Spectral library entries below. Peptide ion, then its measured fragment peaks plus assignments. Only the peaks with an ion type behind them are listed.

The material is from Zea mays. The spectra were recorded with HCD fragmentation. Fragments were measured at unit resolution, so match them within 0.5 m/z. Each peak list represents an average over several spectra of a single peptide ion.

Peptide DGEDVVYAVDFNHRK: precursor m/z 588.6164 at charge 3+
- 129.26   32 = y1-H2O
- 135.99   42 = imm(Y)
- 145.11   22 = a2
- 147.16   14 = y1
- 173.05   33 = b2
- 302.16   25 = b3
- 351.32   15 = y5++
- 399.17   19 = b4-H2O
- 417.23   30 = b4
- 440.35   13 = y3
- 458.41   26 = y7++
- 493.80   28 = y8++
- 554.38   17 = y4
- 575.51   100 = y9++
- 625.06   83 = y10++
- 674.59   32 = y11++
- 701.50   54 = y5
- 702.50   11 = y5 iso1
- 732.09   57 = y12++
- 816.53   67 = y6
- 817.52   21 = y6 iso1
- 915.58   50 = y7
- 916.54   20 = y7 iso1
- 986.59   65 = y8
- 987.54   21 = y8 iso1
- 1149.64   45 = y9
- 1150.76   16 = y9 iso1
How sure: 0.99